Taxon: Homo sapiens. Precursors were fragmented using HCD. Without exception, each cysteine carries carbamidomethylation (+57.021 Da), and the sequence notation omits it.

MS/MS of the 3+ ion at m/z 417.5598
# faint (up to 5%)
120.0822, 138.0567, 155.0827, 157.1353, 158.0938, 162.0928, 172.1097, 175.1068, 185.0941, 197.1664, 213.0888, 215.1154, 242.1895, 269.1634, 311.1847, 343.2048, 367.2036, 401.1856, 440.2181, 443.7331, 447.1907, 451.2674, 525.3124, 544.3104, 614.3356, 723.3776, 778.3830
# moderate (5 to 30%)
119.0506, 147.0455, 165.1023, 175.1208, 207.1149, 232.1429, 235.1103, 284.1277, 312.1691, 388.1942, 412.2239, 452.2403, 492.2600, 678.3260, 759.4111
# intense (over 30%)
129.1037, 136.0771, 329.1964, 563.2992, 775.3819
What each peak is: [(175.1208, "y1"), (232.1429, "y2"), (329.1964, "y3"), (165.1023, "y3++"), (492.2600, "y4"), (563.2992, "y5"), (678.3260, "y6"), (775.3819, "y7"), (388.1942, "y7++"), (452.2403, "y8++"), (235.1103, "b2"), (759.4111, "b7"), (158.0938, "y1-NH3"), (215.1154, "y2-NH3"), (311.1847, "y3-H2O"), (312.1691, "y3-NH3"), (443.7331, "y8-NH3++"), (207.1149, "a2"), (155.0827, "internal-PG"), (185.0941, "internal-PD-CO"), (213.0888, "internal-PD"), (242.1895, "internal-LK"), (284.1277, "internal-PDA"), (412.2239, "internal-KPDA"), (447.1907, "internal-PDAY"), (136.0771, "Imm-Y")]
Peptide: YALKPDAYPGR, confident
Modified residues: none
Precursor error: +9.6 ppm
Intensity explained: 78%
Measured neutral mass: 1249.658 Da
Residues the ladder does not order: Y1-A2